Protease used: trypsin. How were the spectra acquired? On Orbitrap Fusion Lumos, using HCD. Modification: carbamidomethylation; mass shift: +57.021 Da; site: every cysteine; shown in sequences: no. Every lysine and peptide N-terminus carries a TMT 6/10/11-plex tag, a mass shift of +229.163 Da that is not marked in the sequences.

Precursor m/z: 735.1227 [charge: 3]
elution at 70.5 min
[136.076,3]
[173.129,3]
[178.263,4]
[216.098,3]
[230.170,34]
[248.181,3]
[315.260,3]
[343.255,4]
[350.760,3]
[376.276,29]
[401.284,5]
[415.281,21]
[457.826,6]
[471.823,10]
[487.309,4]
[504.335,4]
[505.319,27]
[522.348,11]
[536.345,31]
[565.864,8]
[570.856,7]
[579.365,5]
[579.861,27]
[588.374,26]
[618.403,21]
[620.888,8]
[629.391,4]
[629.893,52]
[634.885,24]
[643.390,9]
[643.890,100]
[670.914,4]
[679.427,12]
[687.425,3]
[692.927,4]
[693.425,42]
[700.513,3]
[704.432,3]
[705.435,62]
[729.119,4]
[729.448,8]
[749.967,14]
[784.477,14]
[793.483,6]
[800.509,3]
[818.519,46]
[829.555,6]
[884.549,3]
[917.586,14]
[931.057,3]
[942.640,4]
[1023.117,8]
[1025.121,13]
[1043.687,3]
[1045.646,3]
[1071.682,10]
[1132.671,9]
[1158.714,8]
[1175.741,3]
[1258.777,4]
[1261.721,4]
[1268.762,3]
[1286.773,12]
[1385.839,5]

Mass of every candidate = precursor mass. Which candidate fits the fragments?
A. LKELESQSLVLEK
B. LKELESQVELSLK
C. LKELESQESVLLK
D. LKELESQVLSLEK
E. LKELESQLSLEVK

The peptide is LKELESQVLSLEK (D). Matched b and y ions per candidate: 22 for A, 22 for B, 19 for C, 27 for D and 19 for E.

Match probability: 99%
Peaks accounted for:
643.89 b7^2+
705.44 y4
818.52 y5
693.43 b8^2+
230.17 intact tag
536.35 b5^2+
376.28 y1
579.86 b6^2+
505.32 y2
634.89 b7-H2O^2+
415.28 b3^2+
618.40 y3
784.48 b10-H2O^2+
749.97 b9^2+
917.59 y6
1286.77 b7
471.82 b4^2+
1071.68 b5
1132.67 y8
1158.71 b6
729.45 prec-NH3^3+
570.86 b6-H2O^2+
793.48 b10^2+
829.56 b3
1385.84 b8
343.26 b1
1258.78 a7
1261.72 y9
729.12 prec-H2O^3+
942.64 b4
487.31 y2-H2O
931.06 y12^2+
350.76 b2^2+
1045.65 y7
315.26 a1
216.10 int SQ
687.43 y4-H2O
700.51 b2
1268.76 b7-H2O
1043.69 a5
800.51 y5-H2O